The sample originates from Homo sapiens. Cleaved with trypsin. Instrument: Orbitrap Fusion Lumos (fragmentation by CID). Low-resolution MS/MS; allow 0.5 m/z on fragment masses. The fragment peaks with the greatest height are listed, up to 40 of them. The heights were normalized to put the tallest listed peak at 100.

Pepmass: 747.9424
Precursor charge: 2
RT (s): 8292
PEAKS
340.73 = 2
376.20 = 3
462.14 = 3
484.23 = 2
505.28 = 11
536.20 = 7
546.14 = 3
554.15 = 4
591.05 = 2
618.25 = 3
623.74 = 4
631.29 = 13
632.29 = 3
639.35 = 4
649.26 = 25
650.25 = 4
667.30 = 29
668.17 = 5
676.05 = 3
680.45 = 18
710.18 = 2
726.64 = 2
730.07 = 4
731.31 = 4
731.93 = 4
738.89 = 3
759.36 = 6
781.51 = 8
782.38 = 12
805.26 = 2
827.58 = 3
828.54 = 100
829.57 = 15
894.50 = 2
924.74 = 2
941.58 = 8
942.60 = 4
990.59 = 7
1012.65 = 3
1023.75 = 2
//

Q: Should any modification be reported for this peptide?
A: Yes, it bears a TMT 6/10/11-plex tag on K11.

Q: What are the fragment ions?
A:
- 376.20: y1
- 505.28: y2
- 536.20: b5-H2O
- 554.15: b5
- 618.25: y3
- 639.35: a6
- 649.26: b6-H2O
- 650.25: b6-H2O 13C
- 667.30: b6
- 668.17: b6 13C
- 731.31: y4
- 738.89: prec-H2O^2
- 828.54: y5
- 829.57: y5 13C
- 941.58: y6
- 942.60: y6 13C
- 990.59: b9
- 1012.65: y7

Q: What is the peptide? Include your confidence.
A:
- TFSFAIPLIEK[TMT6plex] [confident]

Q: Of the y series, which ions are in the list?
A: y1, y2, y3, y4, y5, y6 and y7.